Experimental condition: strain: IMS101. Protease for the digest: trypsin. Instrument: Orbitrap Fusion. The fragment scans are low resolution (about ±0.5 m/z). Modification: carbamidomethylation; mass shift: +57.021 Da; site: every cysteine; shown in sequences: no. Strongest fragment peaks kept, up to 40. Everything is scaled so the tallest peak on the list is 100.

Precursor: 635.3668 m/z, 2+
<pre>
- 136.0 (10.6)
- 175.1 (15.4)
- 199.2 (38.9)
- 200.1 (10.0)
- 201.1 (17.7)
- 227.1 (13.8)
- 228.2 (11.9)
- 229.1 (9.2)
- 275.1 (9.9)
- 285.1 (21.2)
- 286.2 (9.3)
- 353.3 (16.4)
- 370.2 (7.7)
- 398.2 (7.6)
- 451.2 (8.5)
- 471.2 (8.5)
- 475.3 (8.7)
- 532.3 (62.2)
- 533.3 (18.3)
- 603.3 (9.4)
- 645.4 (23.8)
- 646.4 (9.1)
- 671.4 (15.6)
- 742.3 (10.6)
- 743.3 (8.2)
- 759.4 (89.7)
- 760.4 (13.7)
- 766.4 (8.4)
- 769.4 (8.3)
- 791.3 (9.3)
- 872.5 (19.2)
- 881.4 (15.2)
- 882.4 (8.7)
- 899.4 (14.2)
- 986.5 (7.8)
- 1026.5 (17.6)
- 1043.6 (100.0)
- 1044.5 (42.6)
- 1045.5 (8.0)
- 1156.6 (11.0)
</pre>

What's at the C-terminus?
Arginine (R)

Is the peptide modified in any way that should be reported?
None.

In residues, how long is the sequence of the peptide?
12 residues.

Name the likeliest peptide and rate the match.
ILGNINIGSNVR - 99%

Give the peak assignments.
mz,ion
175.1,y(1)+
199.2,a(2)+
227.1,b(2)+
398.2,b(4)+
475.3,y(4)+
532.3,y(5)+
533.3,y(5)+ isotope
645.4,y(6)+
646.4,y(6)+ isotope
742.3,y(7)-NH3+
759.4,y(7)+
760.4,y(7)+ isotope
872.5,y(8)+
986.5,y(9)+
1026.5,y(10)-NH3+
1043.6,y(10)+
1044.5,y(10)+ isotope
1156.6,y(11)+

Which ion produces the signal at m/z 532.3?
You are looking at y(5)+ at m/z 532.3, which corresponds to the last 5 residues (GSNVR), charge 1+.

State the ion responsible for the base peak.
At m/z 1043.6: y(10)+, corresponding to the last 10 residues (GNINIGSNVR), charge 1+.

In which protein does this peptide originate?
Serine acetyltransferase (Tery_3017, Q110A2), residues 132 to 143.